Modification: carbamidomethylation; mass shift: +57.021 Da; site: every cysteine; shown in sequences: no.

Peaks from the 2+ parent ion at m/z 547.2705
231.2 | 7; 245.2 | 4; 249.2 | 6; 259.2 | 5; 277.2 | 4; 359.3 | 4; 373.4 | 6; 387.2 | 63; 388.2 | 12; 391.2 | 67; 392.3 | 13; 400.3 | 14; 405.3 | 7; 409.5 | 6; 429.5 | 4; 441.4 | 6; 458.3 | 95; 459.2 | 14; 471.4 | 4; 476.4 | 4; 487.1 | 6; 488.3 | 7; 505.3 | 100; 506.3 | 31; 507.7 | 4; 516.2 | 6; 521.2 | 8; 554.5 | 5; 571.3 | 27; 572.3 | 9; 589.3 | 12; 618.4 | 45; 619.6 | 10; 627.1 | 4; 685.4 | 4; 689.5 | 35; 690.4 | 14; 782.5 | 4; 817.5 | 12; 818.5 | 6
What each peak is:
y(3) +PM(+15.99)K: 391.2
y(4) +N: 505.3
y(5) +L: 618.4
y(6) +A: 689.5
y(7) +Q: 817.5
y(7)^2: 409.5
b(3) +EFQ: 405.3
b(4) +A: 476.4
b(5) +L: 589.3
y(4)-17: 488.3
b(2)-18: 259.2
b(3)-18: 387.2
b(4)-18: 458.3
b(5)-18: 571.3
b(6)-18: 685.4
b(7)-18: 782.5
a(2): 249.2
y(3) isotope: 392.3
y(4) isotope: 506.3
y(5) isotope: 619.6
y(6) isotope: 690.4
y(7) isotope: 818.5
Assignment: EFQALNPM(+15.99)K (99%)
Chemical formula: C48H76N12O15S; Error: -0.9 ppm; Bonds covered: 5 of 8; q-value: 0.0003; Measured neutral mass: 1092.526 Da

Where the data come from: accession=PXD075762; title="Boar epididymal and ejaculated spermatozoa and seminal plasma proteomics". The sample derives from Sus scrofa domesticus. Experimental condition: strain: Pietrain; material: epididymal spermatozoa; health: mature fertile; fraction: gel band 14; extract: SDS extraction, SDS-PAGE in-gel tryptic digest. Protease: trypsin. MS/MS on LTQ Orbitrap Velos, fragmentation by CID. Fragment masses are of low resolution, good to about 0.5 m/z.